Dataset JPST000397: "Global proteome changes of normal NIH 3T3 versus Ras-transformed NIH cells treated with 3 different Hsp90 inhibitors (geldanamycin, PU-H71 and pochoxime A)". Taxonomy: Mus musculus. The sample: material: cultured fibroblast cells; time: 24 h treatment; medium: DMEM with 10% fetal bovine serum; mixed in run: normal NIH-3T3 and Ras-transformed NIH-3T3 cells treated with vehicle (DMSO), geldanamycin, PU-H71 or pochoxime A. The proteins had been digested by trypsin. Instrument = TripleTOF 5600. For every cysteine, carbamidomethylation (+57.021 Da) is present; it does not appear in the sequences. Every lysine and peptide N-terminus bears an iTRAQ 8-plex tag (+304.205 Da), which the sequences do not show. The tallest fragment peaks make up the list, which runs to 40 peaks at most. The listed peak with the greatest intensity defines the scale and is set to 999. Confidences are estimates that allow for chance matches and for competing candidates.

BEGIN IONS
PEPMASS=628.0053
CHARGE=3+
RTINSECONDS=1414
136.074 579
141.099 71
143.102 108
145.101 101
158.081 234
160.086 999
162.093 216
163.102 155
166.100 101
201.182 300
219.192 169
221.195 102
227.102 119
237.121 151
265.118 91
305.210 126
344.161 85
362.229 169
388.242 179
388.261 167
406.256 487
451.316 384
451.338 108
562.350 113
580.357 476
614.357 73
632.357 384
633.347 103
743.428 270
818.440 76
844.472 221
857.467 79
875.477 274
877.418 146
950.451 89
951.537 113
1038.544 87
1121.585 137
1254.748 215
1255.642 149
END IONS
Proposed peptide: TPEVSGYTYEK
Estimated probability: 0.99
Mods: only the fixed ones
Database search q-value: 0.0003
From protein: Microtubule-associated protein 1B (Map1b, P14873)
Protein positions: 1962-1972
Species: Mus musculus
Residues whose order the peaks leave open: P2-E3, V4-S5
Peak annotations:
immonium Y	136.074
int(PE)	227.102
int(YT-CO)	237.121
int(YT)	265.118
intact tag	305.210
b1	406.256
y1	451.316
y2-H2O	562.350
y2	580.357
b3-H2O	614.357
b3	632.357
y3	743.428
b5	818.440
y4	844.472
b6-H2O	857.467
b6	875.477
b7	1038.544
b8-H2O	1121.585